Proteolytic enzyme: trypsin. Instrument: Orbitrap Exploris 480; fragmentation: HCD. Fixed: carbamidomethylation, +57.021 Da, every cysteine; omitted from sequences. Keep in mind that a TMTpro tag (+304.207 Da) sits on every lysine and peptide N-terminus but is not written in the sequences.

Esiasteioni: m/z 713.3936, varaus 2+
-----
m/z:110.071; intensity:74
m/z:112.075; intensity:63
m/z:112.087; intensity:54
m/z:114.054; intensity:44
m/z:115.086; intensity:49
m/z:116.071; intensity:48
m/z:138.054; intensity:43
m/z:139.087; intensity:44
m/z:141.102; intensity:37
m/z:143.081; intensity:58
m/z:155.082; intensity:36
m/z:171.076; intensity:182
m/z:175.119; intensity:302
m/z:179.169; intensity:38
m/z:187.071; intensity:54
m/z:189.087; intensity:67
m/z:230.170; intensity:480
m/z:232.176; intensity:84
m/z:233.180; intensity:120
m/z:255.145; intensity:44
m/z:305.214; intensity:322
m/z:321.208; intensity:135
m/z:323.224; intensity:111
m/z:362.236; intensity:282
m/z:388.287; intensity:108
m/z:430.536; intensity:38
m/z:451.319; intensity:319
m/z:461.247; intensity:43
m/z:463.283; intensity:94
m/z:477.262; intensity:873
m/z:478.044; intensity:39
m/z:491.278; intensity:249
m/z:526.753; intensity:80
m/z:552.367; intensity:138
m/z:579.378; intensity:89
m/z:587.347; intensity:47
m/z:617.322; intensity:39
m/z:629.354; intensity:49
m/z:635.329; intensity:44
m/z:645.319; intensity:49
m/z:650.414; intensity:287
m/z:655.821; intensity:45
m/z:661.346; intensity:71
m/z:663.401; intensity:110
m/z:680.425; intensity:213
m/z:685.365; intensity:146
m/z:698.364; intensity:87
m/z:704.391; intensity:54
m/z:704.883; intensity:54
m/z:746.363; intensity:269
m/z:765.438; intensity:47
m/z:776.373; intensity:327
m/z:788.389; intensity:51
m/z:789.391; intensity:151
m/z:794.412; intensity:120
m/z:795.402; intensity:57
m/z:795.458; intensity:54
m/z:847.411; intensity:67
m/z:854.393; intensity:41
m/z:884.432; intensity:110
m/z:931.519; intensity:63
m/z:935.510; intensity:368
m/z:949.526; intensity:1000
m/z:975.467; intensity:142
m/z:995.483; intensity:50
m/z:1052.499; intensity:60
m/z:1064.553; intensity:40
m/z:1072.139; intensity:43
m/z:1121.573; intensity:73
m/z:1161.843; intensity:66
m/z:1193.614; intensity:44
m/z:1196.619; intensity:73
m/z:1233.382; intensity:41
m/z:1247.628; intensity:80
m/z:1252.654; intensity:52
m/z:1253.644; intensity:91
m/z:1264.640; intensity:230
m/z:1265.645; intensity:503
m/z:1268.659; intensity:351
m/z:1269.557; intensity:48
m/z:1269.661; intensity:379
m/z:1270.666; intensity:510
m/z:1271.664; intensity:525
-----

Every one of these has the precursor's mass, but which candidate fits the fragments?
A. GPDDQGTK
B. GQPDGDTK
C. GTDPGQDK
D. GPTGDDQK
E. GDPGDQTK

Choice E (GDPGDQTK). The counts of b and y ions that match are 5 for A, 6 for B, 5 for C, 6 for D and 10 for E.

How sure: 99%
Peak labels:
* 305.21 = cleaved tag
* 362.24 = b1
* 451.32 = y1
* 477.26 = b2
* 552.37 = y2
* 663.40 = y3-NH3
* 680.43 = y3
* 704.39 = p-H2O++
* 704.88 = p-NH3++
* 746.36 = b5
* 795.46 = y4
* 931.52 = y6-H2O
* 949.53 = y6
* 975.47 = b7
* 1064.55 = y7